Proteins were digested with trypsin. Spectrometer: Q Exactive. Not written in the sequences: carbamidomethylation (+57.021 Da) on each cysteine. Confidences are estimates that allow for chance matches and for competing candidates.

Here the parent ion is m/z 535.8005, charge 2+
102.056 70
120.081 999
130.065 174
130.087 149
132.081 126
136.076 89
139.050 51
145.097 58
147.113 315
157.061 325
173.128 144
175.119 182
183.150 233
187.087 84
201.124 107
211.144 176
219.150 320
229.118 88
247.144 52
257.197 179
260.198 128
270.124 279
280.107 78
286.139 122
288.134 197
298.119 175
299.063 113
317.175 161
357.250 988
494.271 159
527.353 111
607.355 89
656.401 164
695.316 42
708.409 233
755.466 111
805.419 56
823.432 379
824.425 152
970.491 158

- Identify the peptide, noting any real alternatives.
  1. EWVEGIPLK 99%

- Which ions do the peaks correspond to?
  a1 at 102.056, y1-NH3 at 130.087, y1 at 147.113, y2 at 260.198, int. VEG at 286.139, a2 at 288.134, b2-H2O at 298.119, y3 at 357.250, y5 at 527.353, y6 at 656.401, y7 at 755.466